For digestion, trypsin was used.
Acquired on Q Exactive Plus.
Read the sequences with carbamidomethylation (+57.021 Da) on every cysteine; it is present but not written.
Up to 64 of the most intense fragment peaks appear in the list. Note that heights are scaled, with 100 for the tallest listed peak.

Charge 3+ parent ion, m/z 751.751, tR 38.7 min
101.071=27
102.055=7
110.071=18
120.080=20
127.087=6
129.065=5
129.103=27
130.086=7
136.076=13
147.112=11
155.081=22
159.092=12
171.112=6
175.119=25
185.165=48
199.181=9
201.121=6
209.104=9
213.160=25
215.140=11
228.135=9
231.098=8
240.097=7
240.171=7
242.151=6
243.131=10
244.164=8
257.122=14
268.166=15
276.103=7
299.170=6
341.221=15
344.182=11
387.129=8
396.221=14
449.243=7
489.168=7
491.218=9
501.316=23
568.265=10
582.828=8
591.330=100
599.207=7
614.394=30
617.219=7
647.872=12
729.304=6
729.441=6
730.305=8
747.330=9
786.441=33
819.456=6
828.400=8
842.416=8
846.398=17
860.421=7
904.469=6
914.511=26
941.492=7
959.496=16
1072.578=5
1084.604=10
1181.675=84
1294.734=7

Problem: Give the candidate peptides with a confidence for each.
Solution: IVQQM(ox)TEIIPGLQGDLPTKR
Probability correct: 0.99
Also possible: none in contention

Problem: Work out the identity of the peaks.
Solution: Imm-Q = 101.071, Imm-E = 102.055, int. PG-CO = 127.087, int. PG = 155.081, int. GL = 171.112, y1+ = 175.119, a2+ = 185.165, b2+ = 213.160, int. EI-CO = 215.140, int. VQ = 228.135, int. TE = 231.098, int. LQ = 242.151, int. EI = 243.131, int. QQ = 257.122, int. IPG = 268.166, int. QM(ox) = 276.103, int. GLQ = 299.170, b3+ = 341.221, int. TEI = 344.182, int. PGLQ = 396.221, y8-NH3++ = 449.243, int. M(ox)TEI = 491.218, y4+ = 501.316, y11-NH3++ = 582.828, y11++ = 591.330, y5+ = 614.394, y12++ = 647.872, y7+ = 786.441, y15++ = 819.456, b7-H2O+ = 828.400, b7+ = 846.398, y8+ = 914.511, b8-H2O+ = 941.492, b8+ = 959.496, b9+ = 1072.578, y10+ = 1084.604, y11+ = 1181.675, y12+ = 1294.734

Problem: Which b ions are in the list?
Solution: b2, b3, b7, b8 and b9.